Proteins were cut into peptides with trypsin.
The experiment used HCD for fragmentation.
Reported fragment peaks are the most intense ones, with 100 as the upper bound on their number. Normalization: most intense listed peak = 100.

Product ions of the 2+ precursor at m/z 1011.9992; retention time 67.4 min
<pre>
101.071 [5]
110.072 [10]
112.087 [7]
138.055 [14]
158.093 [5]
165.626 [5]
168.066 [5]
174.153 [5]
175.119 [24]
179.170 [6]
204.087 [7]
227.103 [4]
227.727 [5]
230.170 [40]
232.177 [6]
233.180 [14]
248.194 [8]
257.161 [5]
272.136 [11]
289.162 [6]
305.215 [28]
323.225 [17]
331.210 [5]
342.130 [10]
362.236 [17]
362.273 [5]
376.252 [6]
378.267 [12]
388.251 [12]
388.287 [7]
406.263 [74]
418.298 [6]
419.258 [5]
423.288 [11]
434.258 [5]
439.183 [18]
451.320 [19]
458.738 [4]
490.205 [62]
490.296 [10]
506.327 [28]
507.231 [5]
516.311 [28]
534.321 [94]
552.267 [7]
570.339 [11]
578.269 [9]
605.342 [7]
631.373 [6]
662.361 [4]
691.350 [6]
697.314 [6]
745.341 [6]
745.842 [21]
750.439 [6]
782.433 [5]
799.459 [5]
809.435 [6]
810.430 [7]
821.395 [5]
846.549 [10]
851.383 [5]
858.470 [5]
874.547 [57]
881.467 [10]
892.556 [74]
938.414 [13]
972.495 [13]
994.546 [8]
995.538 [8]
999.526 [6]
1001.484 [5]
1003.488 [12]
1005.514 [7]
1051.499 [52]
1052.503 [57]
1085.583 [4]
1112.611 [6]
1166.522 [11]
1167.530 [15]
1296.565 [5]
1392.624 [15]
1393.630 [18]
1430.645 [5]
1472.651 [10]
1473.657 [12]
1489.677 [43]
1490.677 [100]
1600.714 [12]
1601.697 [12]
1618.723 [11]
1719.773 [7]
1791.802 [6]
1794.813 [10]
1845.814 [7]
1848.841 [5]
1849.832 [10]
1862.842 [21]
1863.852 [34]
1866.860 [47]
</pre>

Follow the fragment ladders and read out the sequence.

The precursor m/z of 1011.9992 at charge 2+ translates to a neutral mass of 2021.984 Da.

The y ladder begins at 19.018 (water plus a proton) and is read from the C-terminus:
y1 175.119: +156.101 = R
y2 289.162: +114.043 = N
y ion 507.231: +218.069 = maybe A + M(+15.99), or M + S; order not shown
y ion 578.269: +71.038 = A
y ion 691.350: +113.081 = L/I
y ion 851.383: +160.033 = C(+57.02)
y ion 938.414: +87.031 = S
y ion 1051.499: +113.085 = L/I
y ion 1166.522: +115.023 = D
y ion 1392.624: +226.102 = maybe E + P; order not shown
y ion 1489.677: +97.053 = P
What remains between the final y ion and the whole peptide (MH+)? 533.31 = maybe Q + T, after taking off the terminal +304.21; order not shown

b-ion series, N-terminus onward, starting at 1.007 (a proton):
b1 406.263: +405.256 = T with the terminal +304.21
b2 534.321: +128.058 = Q
b3 631.373: +97.052 = P
b ion 972.495: +341.122 = residues not identified by this step
b ion 1085.583: +113.088 = L/I

What the steps support is (tmtpro)-TQP<gap 226.102>DLSC(cam)LA<gap 218.069>NR; they leave the rest open. Any L could be I.

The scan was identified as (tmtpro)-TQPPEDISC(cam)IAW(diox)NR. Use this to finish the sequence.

PE weighs 226.095, for the gap of 226.102.
W(diox) weighs 218.069, for the gap of 218.069.
Peptide mass: 2021.980 Da (calculated).

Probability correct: 0.90
Annotation:
b(2): 534.32
b(1): 406.26
y(3)-NH3: 490.21
y(8) isotope: 1052.50
y(8): 1051.50
y(12): 1489.68
cleaved tag: 305.22
a(2): 506.33
b(2)-H2O: 516.31
y(1): 175.12
y(11) isotope: 1393.63
internal-PPED: 439.18
y(11): 1392.62
y(9) isotope: 1167.53
b(6): 972.50
y(7): 938.41
a(1): 378.27
y(12)-NH3 isotope: 1473.66
y(13)-NH3: 1600.71
precursor-NH3^2+: 1003.49
y(2)-NH3: 272.14
y(9): 1166.52
internal-PED: 342.13
y(12)-NH3: 1472.65
y(4): 578.27
internal-PPEDI: 552.27
immonium R-NH3: 112.09
y(2): 289.16
b(3): 631.37
y(5): 691.35
y(12)^2+: 745.34
y(6): 851.38
y(3): 507.23
immonium Q: 101.07
y(1)-NH3: 158.09
b(7): 1085.58